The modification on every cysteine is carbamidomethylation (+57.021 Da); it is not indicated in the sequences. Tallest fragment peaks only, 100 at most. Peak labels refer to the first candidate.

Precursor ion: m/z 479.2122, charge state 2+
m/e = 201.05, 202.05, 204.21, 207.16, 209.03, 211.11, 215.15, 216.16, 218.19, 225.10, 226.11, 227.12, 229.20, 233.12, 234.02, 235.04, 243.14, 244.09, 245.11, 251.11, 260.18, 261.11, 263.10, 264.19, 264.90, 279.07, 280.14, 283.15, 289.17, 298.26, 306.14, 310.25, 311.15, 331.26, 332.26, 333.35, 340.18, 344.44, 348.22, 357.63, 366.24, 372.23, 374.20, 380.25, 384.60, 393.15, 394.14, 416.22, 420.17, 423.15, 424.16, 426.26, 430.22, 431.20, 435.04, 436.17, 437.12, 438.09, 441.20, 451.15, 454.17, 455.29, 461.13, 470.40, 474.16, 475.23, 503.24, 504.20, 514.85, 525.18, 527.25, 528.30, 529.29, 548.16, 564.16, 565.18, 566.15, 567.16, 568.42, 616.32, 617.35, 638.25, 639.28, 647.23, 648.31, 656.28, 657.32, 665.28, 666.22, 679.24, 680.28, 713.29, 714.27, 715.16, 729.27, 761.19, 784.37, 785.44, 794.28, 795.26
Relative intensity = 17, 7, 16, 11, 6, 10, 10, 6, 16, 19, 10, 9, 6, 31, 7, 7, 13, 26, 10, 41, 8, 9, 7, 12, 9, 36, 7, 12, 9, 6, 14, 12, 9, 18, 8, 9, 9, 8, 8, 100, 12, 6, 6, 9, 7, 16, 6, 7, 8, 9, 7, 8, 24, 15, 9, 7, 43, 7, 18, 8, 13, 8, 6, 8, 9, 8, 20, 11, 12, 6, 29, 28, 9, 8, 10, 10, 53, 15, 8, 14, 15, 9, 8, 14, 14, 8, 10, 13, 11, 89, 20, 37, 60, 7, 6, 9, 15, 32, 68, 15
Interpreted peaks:
251.11  a2
261.11  b2-H2O
279.07  b2
306.14  y2
374.20  b3-H2O
437.12  y3
438.09  y3 isotope
470.40  p-H2O++
548.16  y4-H2O
566.15  y4
567.16  y4 isotope
679.24  y5
680.28  y5 isotope
794.28  y6
795.26  y6 isotope
Call: YDLEMMR, probability 0.98
Modified residues: none
Formula: C40H64N10O13S2
Calculated monoisotopic mass: 956.4096 Da
Intensity explained: 28%
Backbone bonds with an ion: 5 of 6
Species: Bacillus subtilis

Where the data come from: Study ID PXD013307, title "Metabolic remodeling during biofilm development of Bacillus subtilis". Source organism: Bacillus subtilis subsp. subtilis NCIB 3610 = ATCC 6051 = DSM 10. The sample: strain: NCIB 3610; material: pellicle biofilm cells; time: 32 h. Digestion of the proteins employed trypsin. Peptide fragmentation: HCD. MS2 resolution: low (0.5 m/z tolerance).